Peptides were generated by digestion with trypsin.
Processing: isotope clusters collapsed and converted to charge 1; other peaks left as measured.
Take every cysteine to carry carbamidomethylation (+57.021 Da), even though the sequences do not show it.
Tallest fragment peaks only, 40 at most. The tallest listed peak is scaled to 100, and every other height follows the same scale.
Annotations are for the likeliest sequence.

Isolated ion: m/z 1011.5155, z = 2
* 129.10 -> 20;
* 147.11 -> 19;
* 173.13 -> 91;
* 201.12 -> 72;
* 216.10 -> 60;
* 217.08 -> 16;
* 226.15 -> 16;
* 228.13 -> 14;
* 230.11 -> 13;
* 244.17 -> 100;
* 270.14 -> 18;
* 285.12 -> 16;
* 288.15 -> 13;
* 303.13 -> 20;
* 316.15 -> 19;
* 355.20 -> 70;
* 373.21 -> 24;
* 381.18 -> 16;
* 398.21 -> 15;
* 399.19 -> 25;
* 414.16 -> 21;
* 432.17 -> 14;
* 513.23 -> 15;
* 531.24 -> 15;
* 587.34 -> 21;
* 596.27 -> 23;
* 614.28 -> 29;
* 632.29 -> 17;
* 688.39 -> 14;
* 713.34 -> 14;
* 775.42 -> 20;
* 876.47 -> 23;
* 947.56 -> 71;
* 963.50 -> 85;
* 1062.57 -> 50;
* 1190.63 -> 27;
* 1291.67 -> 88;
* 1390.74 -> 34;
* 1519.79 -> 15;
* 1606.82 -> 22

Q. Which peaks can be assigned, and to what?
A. 129.10 (y1-H2O), 147.11 (y1), 173.13 (a2), 201.12 (b2), 216.10 (internal-SQ), 217.08 (internal-SE), 226.15 (y2-H2O), 228.13 (internal-QV), 230.11 (internal-TQ), 244.17 (y2), 270.14 (b3-H2O), 285.12 (internal-SQS-H2O), 288.15 (b3), 303.13 (internal-SQS), 316.15 (internal-SEV), 355.20 (y3-H2O), 373.21 (y3), 398.21 (b4-H2O), 399.19 (b4-NH3), 432.17 (internal-SQSE), 587.34 (y5), 614.28 (b6-H2O), 632.29 (b6), 688.39 (y6), 713.34 (b7-H2O), 775.42 (y7), 876.47 (y8), 963.50 (y9), 1062.57 (y10), 1190.63 (y11), 1291.67 (y12), 1390.74 (y13), 1519.79 (y14), 1606.82 (y15)

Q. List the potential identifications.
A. TVSQSEVTQVSTSTTIEPK - firm, 99%

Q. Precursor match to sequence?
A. Since the calculated m/z is 1011.5155, the error works out to 0.0 ppm.

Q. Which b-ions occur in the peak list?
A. b2, b3 and b6.

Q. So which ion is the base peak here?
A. The identity of the m/z 244.17 peak is y2: the last 2 residues (PK), charge 1+.